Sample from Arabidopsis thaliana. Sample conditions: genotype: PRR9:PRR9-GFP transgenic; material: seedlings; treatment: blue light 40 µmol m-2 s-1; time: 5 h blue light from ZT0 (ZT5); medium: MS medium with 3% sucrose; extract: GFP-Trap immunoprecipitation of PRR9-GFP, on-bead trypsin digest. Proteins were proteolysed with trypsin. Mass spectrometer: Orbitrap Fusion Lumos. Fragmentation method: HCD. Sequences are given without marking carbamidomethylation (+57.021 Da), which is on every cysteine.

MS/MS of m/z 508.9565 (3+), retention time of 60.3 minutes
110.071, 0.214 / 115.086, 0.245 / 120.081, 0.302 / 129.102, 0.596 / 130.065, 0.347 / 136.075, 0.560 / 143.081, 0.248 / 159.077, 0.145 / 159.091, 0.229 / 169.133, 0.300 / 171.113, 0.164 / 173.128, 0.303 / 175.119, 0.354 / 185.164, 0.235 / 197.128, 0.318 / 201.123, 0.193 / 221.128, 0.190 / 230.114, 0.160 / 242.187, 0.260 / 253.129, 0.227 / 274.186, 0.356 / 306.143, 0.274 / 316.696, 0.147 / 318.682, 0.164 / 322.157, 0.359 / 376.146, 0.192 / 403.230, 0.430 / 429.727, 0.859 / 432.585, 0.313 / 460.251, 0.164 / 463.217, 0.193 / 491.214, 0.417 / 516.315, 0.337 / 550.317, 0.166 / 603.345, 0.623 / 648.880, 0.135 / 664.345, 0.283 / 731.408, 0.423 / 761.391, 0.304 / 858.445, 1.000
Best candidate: AASPVLKPPGFSTPR [firm, 99%]
Mods: none
Molecular formula: C70H113N19O19
Mass error: +1.1 ppm
Matched intensity: 35%
Order not shown by the fragments: P4-V5, L6-K7, G10-F11, S12-P14
Explained peaks: a2 (115.086), Imm-F (120.081), b2 (143.081), y1 (175.119), b3 (230.114), y8++ (429.727), y12+++ (432.585), y4 (460.251), y10++ (550.317), y6 (664.345), y7 (761.391), y8 (858.445)
Looks chimeric with: IVHQWEGASLEVR, charge 3, m/z 508.60; its peaks: y2 (274.186), y3 (403.230), y4 (516.315), y5 (603.345), y7 (731.408)